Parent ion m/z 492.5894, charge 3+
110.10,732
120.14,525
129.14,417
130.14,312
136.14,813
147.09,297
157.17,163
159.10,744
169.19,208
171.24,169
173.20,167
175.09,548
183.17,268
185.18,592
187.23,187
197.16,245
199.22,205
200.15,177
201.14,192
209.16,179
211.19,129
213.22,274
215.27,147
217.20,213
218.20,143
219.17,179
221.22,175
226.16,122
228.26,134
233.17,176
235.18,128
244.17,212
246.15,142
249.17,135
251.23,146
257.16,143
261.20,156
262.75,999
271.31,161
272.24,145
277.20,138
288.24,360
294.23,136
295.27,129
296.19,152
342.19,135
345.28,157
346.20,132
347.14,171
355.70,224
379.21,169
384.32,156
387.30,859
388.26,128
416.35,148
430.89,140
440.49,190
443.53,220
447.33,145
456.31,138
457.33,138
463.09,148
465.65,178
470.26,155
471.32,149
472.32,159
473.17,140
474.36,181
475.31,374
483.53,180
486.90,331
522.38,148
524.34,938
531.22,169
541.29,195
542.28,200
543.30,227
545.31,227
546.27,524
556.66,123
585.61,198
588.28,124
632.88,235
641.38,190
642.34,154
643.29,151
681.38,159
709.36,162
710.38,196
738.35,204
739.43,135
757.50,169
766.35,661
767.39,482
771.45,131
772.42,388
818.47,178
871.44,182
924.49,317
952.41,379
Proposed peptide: [+42.0106]-RFEAYGWHVIR (0.70) or something unlisted (0.30)
Neutral mass: 1474.746 Da
What each peak is: immonium H (110.10) | immonium F (120.14) | immonium Y (136.14) | immonium W (159.10) | y1 (175.09) | b1 (199.22) | y4²⁺ (262.75) | y2 (288.24) | y3 (387.30) | y3 iso1 (388.26) | b3 (475.31) | precursor-H2O³⁺ (486.90) | y4 (524.34) | b8²⁺ (545.31) | b4 (546.27) | b5 (709.36) | y5 (710.38) | b6 (766.35) | b7 (952.41)

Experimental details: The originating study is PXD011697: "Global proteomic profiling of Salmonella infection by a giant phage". Biological source: Salmonella phage SPN3US. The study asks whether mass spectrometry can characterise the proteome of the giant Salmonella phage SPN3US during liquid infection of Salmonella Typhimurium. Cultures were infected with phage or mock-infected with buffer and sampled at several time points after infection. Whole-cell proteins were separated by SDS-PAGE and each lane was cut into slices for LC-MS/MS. Sample details: material: cells; medium: M9CA medium with glucose. The protease used was trypsin. The data come from Orbitrap Fusion Lumos. Fragment masses are of low resolution, good to about 0.5 m/z.